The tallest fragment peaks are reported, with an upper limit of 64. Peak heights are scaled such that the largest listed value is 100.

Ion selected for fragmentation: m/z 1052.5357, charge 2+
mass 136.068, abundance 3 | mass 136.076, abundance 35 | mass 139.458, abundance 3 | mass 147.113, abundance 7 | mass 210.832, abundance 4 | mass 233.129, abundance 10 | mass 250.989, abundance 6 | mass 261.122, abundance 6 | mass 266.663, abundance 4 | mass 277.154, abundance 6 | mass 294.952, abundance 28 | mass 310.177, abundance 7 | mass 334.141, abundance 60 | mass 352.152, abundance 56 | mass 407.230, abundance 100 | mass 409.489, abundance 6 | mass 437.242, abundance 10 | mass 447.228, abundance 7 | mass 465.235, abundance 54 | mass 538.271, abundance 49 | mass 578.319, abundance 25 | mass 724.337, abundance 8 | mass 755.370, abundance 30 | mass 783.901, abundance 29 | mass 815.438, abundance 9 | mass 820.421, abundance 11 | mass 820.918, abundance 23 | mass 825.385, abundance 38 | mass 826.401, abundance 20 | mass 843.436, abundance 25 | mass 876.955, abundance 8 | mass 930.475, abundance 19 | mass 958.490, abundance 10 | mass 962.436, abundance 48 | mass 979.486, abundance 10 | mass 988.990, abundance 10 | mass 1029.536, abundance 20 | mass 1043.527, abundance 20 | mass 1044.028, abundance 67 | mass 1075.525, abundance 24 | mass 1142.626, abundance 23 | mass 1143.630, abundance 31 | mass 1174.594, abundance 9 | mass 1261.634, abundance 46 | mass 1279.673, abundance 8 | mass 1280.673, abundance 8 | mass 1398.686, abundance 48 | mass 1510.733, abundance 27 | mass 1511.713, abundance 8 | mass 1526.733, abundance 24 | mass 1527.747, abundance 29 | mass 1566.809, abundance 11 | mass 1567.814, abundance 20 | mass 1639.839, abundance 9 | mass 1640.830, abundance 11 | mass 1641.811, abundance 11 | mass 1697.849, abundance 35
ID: STYLIQHSVIHTGEMPYK
ID confidence: 99%
Formula: C95H146N24O28S
Error: +5.2 ppm
Share of listed intensity explained: 89%
Bond coverage: 15 of 17
Protein match: Zinc finger protein 550 (ZNF550, Q7Z398)
Position in protein: 383-400
Neutral mass: 2103.057 Da
Residues whose order the peaks leave open: S1-T2, G13-E14
Marked peaks:
mass 136.068, abundance 3, id ? | mass 136.076, abundance 35, id Y immonium | mass 139.458, abundance 3, id ? | mass 147.113, abundance 7, id y1 | mass 210.832, abundance 4, id ? | mass 233.129, abundance 10, id PY-CO internal | mass 250.989, abundance 6, id ? | mass 261.122, abundance 6, id PY internal | mass 266.663, abundance 4, id ? | mass 277.154, abundance 6, id YL internal | mass 294.952, abundance 28, id ? | mass 310.177, abundance 7, id y2 | mass 334.141, abundance 60, id b3-H2O | mass 352.152, abundance 56, id b3 | mass 407.230, abundance 100, id y3 | mass 409.489, abundance 6, id ? | mass 437.242, abundance 10, id a4 | mass 447.228, abundance 7, id b4-H2O | mass 465.235, abundance 54, id b4 | mass 538.271, abundance 49, id y4 | mass 578.319, abundance 25, id b5 | mass 724.337, abundance 8, id y6 | mass 755.370, abundance 30, id y13-NH3++ | mass 783.901, abundance 29, id b14++ | mass 815.438, abundance 9, id a7 | mass 820.421, abundance 11, id y14++ | mass 820.918, abundance 23, id ? | mass 825.385, abundance 38, id y7 | mass 826.401, abundance 20, id b7-NH3 | mass 843.436, abundance 25, id b7 | mass 876.955, abundance 8, id y15++ | mass 930.475, abundance 19, id b8 | mass 958.490, abundance 10, id y16++ | mass 962.436, abundance 48, id y8 | mass 979.486, abundance 10, id b17++ | mass 988.990, abundance 10, id ? | mass 1029.536, abundance 20, id b9 | mass 1043.527, abundance 20, id p-H2O++ | mass 1044.028, abundance 67, id p-NH3++ | mass 1075.525, abundance 24, id y9 | mass 1142.626, abundance 23, id b10 | mass 1143.630, abundance 31, id b10 M+1 | mass 1174.594, abundance 9, id y10 | mass 1261.634, abundance 46, id y11 | mass 1279.673, abundance 8, id b11 | mass 1280.673, abundance 8, id b11 M+1 | mass 1398.686, abundance 48, id y12 | mass 1510.733, abundance 27, id ? | mass 1511.713, abundance 8, id ? | mass 1526.733, abundance 24, id y13 | mass 1527.747, abundance 29, id y13 M+1 | mass 1566.809, abundance 11, id b14 | mass 1567.814, abundance 20, id b14 M+1 | mass 1639.839, abundance 9, id y14 | mass 1640.830, abundance 11, id y14 M+1 | mass 1641.811, abundance 11, id ? | mass 1697.849, abundance 35, id b15

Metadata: Organism of origin: Homo sapiens. Peptides were generated by digestion with trypsin. Method used for fragmentation: HCD.